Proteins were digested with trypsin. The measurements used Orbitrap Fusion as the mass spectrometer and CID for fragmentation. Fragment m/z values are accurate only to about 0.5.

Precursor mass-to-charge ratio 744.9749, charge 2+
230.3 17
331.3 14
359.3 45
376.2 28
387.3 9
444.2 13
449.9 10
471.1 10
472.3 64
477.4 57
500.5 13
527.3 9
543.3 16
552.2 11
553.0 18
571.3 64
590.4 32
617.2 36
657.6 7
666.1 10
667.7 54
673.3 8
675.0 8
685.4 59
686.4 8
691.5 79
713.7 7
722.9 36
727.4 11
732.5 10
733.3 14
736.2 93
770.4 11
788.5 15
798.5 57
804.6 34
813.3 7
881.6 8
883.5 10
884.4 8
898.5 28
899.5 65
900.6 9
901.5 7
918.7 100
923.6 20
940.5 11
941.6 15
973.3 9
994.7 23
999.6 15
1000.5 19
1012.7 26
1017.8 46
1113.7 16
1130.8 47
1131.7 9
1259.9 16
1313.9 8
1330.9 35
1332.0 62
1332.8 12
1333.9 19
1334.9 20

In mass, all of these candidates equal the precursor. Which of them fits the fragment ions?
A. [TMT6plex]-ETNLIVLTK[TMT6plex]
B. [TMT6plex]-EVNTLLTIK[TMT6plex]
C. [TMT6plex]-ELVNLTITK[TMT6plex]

(C)
Matched fragment ions of the b and y series: 8 for A, 8 for B and 16 for C.

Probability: 99%
Fragment ions: y6 at 918.7, prec-H2O(2+) at 736.2, y4 at 691.5, b6 at 899.5, b2 at 472.3, b3 at 571.3, b4 at 685.4, b5 at 798.5, y2 at 477.4, y8 at 1130.8, y7 at 1017.8, b1 at 359.3, y5 at 804.6, y3 at 590.4, y1 at 376.2, b7 at 1012.7, b7-H2O at 994.7, b8 at 1113.7, a3 at 543.3, a1 at 331.3, a2 at 444.2, b6 M+1 at 900.6, y8 M+1 at 1131.7, b6-H2O at 881.6, b4 M+1 at 686.4, a4 at 657.6